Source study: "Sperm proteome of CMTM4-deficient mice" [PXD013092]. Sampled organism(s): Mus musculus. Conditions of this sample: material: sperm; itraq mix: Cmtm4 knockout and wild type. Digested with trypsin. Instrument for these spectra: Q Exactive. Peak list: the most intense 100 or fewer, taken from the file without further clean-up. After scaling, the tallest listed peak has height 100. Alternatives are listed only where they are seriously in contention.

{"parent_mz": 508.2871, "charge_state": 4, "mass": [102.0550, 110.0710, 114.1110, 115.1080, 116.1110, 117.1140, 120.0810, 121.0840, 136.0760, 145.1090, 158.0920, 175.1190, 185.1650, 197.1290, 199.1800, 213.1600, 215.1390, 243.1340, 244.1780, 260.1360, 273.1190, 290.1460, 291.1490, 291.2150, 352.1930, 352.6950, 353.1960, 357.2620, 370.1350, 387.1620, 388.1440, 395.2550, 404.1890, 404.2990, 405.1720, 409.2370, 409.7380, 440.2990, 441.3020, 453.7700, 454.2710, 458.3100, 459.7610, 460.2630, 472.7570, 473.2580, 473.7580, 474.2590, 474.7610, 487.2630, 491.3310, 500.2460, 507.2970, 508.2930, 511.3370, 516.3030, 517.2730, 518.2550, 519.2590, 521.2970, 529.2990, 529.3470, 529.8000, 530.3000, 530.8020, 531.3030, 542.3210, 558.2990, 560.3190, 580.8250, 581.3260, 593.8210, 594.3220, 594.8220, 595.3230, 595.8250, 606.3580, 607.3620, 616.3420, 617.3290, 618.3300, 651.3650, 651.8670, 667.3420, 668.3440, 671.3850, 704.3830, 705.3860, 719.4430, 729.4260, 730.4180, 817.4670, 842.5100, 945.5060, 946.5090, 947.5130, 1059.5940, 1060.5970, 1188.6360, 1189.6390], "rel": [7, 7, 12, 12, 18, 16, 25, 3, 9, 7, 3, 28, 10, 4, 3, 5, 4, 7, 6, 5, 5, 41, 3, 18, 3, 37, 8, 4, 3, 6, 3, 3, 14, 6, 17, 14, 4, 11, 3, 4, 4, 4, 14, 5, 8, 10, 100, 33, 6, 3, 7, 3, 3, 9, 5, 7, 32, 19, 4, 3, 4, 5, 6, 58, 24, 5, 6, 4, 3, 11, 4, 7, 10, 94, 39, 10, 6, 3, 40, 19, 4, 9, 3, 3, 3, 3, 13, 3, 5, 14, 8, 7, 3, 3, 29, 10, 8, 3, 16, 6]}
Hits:
* [+144.1021]-DK[+144.1021]GDLELEIIVLNDR 0.99
PTMs: an iTRAQ 4-plex tag on the N-terminus and an iTRAQ 4-plex tag on K2
Chemical formula: C83[13C]6H152N22[15N]2O29
Monoisotopic mass: 2029.1299 Da
Share of listed intensity explained: 71%
Species: Mus musculus
Neutral mass: 2029.119 Da
Order not shown by the fragments: K2-D4
Explained peaks:
175.1190: y1
290.1460: y2
404.1890: y3
517.2730: y4
616.3420: y5
729.4260: y6
842.5100: y7
260.1360: b1
704.3830: b4
352.6950: b4 2+
817.4670: b5
409.2370: b5 2+
946.5090: b6
473.7580: b6 2+
1059.5940: b7
530.3000: b7 2+
1188.6360: b8
594.8220: b8 2+
651.3650: b9 2+
158.0920: y1-NH3
273.1190: y2-NH3
387.1620: y3-NH3
500.2460: y4-NH3
521.2970: b7-H2O 2+
508.2930: precursor 4+
185.1650: internal IV-CO
213.1600: internal IV
215.1390: internal LE-CO
243.1340: internal LE
102.0550: imm E
145.1090: whole tag
114.1110: reporter ion
115.1080: reporter ion
116.1110: reporter ion
117.1140: reporter ion
291.1490: y2 isotope
353.1960: b4 2+ isotope
409.7380: b5 2+ isotope
474.2590: b6 2+ isotope
474.7610: b6 2+ 2nd isotope
530.8020: b7 2+ isotope
531.3030: b7 2+ 2nd isotope
595.3230: b8 2+ isotope
595.8250: b8 2+ 2nd isotope
651.8670: b9 2+ isotope
705.3860: b4 isotope
947.5130: b6 isotope
1060.5970: b7 isotope
1189.6390: b8 isotope